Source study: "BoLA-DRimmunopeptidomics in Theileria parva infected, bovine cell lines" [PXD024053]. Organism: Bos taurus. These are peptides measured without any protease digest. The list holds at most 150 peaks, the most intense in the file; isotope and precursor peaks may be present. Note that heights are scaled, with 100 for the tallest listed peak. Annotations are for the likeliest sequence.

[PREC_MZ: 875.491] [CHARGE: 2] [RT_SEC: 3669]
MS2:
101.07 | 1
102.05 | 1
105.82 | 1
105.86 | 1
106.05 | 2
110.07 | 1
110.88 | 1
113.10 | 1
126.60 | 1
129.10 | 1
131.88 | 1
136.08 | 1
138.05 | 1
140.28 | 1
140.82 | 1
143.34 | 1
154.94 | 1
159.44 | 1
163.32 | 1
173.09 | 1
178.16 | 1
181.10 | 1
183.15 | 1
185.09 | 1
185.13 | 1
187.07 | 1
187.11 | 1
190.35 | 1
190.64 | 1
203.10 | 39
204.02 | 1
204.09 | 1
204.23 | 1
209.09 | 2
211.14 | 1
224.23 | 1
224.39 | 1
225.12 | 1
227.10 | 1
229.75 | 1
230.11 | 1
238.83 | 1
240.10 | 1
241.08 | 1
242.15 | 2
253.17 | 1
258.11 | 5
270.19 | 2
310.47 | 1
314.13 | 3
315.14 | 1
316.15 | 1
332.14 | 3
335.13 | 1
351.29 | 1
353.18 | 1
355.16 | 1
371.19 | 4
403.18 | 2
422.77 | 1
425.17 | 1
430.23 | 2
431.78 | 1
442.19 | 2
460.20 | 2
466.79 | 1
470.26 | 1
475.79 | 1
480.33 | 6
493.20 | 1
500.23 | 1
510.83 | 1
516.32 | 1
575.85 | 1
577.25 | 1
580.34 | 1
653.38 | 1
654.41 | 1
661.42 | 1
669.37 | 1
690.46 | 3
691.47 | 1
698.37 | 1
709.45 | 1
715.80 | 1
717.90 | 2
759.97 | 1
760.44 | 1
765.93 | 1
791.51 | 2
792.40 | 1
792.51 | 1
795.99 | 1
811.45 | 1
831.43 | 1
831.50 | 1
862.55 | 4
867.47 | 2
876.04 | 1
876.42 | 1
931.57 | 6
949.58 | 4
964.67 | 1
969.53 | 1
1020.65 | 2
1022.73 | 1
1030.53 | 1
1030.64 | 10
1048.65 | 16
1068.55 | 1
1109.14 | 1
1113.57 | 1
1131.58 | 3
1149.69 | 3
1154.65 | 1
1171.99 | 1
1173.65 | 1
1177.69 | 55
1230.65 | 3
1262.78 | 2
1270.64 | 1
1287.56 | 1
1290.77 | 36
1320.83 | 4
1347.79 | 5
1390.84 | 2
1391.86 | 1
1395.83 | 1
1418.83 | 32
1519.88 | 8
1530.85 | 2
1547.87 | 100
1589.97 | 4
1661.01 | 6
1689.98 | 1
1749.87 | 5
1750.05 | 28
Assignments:
immonium Q: 101.07
immonium E: 102.05
y(1): 106.05
internal TA: 173.09
internal PI-CO: 183.15
y(2)-H2O: 185.09
internal SV: 187.11
y(2): 203.10
internal EP-H2O: 209.09
internal PI: 211.14
internal EP: 227.10
internal QE-CO: 230.11
internal QE-H2O: 240.10
internal IQ: 242.15
b(2)-NH3: 253.17
internal QE: 258.11
b(2): 270.19
y(3)-H2O: 314.13
y(3)-H2O isotope: 315.14
internal SVE: 316.15
y(3): 332.14
internal EIQ-H2O: 353.18
internal QEP: 355.16
internal EIQ: 371.19
b(8)-H2O++: 422.77
b(8)++: 431.78
y(4)-H2O: 442.19
y(4): 460.20
internal VEIQ: 470.26
b(4): 480.33
internal EIQE: 500.23
b(11)-H2O++: 580.34
b(6): 690.46
b(6) isotope: 691.47
b(14)-NH3++: 765.93
b(7): 791.51
b(7) isotope: 792.51
b(8): 862.55
b(9)-H2O: 931.57
b(9): 949.58
a(10): 1020.65
b(10)-H2O: 1030.64
b(10): 1048.65
a(11): 1149.69
b(11): 1177.69
a(12): 1262.78
y(12): 1270.64
b(12): 1290.77
a(13): 1390.84
b(13): 1418.83
a(14): 1519.88
b(14)-NH3: 1530.85
b(14): 1547.87
Proposed peptides:
1. LRPIPITASVEIQEPS	high, 99%
PTMs: none
Calculated monoisotopic mass: 1748.9672 Da
Share of listed intensity explained: 77%
Bonds covered: 12 of 15
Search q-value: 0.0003
Protein match: Integrin alpha-6 (ITGA6, E1BFQ6)
Measured neutral mass: 1748.967 Da
Order not fixed by the main ion series: L1-R2, P3-I4, P5-I6
Another precursor seems to contribute: GENGYVTYSIANLNHV, 2+, precursor 875.93. Ions: b(2) 187.07, y(8) 867.47, y(9) 1030.53, y(10) 1131.58, y(11) 1230.65